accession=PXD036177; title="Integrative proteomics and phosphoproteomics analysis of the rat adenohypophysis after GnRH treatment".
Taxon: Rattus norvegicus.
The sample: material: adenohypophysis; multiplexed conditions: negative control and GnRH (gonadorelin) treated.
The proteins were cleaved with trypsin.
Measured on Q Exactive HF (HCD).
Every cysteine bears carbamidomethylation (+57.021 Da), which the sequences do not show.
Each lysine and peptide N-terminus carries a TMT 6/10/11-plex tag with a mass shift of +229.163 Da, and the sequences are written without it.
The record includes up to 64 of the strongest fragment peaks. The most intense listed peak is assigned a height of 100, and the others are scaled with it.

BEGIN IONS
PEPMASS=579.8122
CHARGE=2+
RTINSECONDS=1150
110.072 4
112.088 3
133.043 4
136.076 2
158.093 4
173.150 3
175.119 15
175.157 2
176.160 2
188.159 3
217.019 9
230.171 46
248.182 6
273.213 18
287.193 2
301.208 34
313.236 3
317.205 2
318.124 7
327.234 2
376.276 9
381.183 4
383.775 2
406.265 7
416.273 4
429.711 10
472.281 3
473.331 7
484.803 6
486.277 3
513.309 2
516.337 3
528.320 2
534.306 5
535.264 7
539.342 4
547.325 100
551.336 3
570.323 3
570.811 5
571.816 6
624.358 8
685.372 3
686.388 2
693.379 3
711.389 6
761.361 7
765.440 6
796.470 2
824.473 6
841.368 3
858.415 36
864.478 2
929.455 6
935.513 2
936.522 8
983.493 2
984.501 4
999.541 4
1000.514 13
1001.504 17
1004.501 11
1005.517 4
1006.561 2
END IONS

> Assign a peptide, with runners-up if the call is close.
APPESLCR
Conf.: 0.99

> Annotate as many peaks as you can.
175.119 y1 | 535.264 y4 | 761.361 y6 | 381.183 y6^2 | 858.415 y7 | 429.711 y7^2 | 301.208 b1 | 624.358 b4 | 711.389 b5 | 824.473 b6 | 984.501 b7 | 158.093 y1-NH3 | 318.124 y2-NH3 | 693.379 b5-H2O | 273.213 a1 | 570.811 precursor-H2O^2 | 112.088 imm. R-NH3 | 133.043 imm. C(cam) | 230.171 tag ion

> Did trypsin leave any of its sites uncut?
Zero.